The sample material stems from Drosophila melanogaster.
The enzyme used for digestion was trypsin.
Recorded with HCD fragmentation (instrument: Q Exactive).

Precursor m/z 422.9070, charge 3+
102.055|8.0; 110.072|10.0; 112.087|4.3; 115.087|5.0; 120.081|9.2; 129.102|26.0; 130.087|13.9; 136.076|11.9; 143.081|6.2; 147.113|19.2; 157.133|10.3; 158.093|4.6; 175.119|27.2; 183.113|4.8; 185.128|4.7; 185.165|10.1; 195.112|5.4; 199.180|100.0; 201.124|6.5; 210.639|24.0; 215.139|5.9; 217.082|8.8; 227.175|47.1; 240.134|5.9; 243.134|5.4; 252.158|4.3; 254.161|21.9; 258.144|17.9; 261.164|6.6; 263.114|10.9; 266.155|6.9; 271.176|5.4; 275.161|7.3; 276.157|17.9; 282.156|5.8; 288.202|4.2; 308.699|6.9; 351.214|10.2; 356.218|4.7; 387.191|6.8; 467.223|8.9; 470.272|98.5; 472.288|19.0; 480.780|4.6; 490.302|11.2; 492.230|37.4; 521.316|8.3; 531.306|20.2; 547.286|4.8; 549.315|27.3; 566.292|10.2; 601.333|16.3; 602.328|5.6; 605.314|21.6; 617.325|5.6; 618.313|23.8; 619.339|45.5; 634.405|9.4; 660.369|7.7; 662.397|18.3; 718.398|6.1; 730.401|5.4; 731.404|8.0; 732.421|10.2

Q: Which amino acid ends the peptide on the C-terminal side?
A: K, lysine.

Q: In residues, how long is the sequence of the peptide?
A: Length: 11 residues.

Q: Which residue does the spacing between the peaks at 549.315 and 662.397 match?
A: The observed gap, 113.082, agrees with the residue mass of leucine or isoleucine (L/I), 113.084.

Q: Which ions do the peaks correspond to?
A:
* 147.113 = y1
* 276.157 = y2
* 492.230 = y4
* 605.314 = y5
* 718.398 = y6
* 254.161 = b2
* 351.214 = b3
* 549.315 = b5
* 275.161 = b5++
* 662.397 = b6
* 129.102 = y1-H2O
* 130.087 = y1-NH3
* 258.144 = y2-H2O
* 387.191 = y3-H2O
* 531.306 = b5-H2O
* 266.155 = b5-H2O++
* 521.316 = a5
* 634.405 = a6
* 102.055 = Imm-E
* 112.087 = Imm-R-NH3

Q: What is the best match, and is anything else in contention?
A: PRPPTLLSEEK
Certainty: secure, 99%

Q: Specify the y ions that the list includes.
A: y1, y2, y4, y5 and y6.